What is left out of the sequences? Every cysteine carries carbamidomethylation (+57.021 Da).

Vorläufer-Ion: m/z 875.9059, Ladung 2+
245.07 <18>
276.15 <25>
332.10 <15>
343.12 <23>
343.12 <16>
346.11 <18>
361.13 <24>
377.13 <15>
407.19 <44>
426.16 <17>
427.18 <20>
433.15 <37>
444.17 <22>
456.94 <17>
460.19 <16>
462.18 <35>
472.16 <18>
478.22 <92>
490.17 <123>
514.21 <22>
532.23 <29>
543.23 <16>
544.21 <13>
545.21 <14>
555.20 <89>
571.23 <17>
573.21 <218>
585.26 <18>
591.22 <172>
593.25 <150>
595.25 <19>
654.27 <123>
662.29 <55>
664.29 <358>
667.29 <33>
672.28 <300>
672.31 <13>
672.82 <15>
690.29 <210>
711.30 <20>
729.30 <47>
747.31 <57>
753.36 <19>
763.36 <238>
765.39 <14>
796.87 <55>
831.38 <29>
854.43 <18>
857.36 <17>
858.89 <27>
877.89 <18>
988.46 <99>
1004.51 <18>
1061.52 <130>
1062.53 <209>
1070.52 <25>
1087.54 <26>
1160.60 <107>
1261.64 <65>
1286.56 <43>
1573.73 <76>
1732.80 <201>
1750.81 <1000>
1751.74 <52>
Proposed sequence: SASDETVGQLVADAMEK (almost certain, 99%)
Theoretical neutral mass: 1749.8091 Da
Mass error: -6.8 ppm
Cleavages seen: 13 of 16
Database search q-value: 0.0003
Precursor neutral mass: 1749.797 Da
Peak assignments:
1750.81	p
664.29	y6
672.28	b7-H2O
763.36	y7
573.21	b6-H2O
690.29	b7
591.22	b6
593.25	y5
1061.52	y10
490.17	b5
1160.60	y11
988.46	b10
478.22	y4
1261.64	y12
747.31	b8
796.87	y15++
729.30	b8-H2O
407.19	y3
433.15	SDET internal
1087.54	b11
1070.52	b11-NH3
276.15	y2
361.13	b4
753.36	y14++
245.07	DE internal
1004.51	y9
472.16	b5-H2O
857.36	b9-H2O
343.12	b4-H2O

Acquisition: The proteins had been digested by trypsin.